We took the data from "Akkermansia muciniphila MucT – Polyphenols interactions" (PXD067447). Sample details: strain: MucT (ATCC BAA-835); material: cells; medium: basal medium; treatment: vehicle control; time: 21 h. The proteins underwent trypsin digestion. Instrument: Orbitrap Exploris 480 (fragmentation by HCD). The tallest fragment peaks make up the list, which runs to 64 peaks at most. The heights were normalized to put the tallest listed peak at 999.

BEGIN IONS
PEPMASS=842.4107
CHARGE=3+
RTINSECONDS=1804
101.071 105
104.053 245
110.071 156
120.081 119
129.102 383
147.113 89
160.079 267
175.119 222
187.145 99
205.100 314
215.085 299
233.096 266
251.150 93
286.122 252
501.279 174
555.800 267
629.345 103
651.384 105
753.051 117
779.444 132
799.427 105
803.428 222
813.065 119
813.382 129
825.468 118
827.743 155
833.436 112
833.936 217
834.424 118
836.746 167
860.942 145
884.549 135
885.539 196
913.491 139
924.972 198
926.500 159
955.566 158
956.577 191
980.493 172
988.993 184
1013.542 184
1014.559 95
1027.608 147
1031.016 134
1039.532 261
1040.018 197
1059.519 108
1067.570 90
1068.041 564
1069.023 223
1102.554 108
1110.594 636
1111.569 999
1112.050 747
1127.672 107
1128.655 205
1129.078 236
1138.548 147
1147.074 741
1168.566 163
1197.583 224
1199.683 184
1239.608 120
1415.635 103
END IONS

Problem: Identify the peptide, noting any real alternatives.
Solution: MTASGTQQDRGPGQPSFQSLLYR
Probability: 99%

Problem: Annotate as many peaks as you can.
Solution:
m/z 101.071: immonium Q
m/z 104.053: immonium M
m/z 120.081: immonium F
m/z 175.119: y1
m/z 205.100: a2
m/z 215.085: b2-18
m/z 233.096: b2
m/z 286.122: b3-18
m/z 555.800: y9^2
m/z 651.384: y5
m/z 779.444: y6
m/z 803.428: y14^2
m/z 860.942: y15^2
m/z 924.972: y16^2
m/z 980.493: y17-17^2
m/z 988.993: y17^2
m/z 1013.542: y8
m/z 1031.016: y18-17^2
m/z 1039.532: y18^2
m/z 1059.519: y19-17^2
m/z 1068.041: y19^2
m/z 1102.554: y20-18^2
m/z 1110.594: y9
m/z 1138.548: y21-17^2
m/z 1147.074: y21^2
m/z 1197.583: y22^2
m/z 1415.635: b14

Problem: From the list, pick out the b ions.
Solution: b2 and b14.

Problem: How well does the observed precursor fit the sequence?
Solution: Using the theoretical m/z of 842.4116, one obtains an error of -1.0 ppm.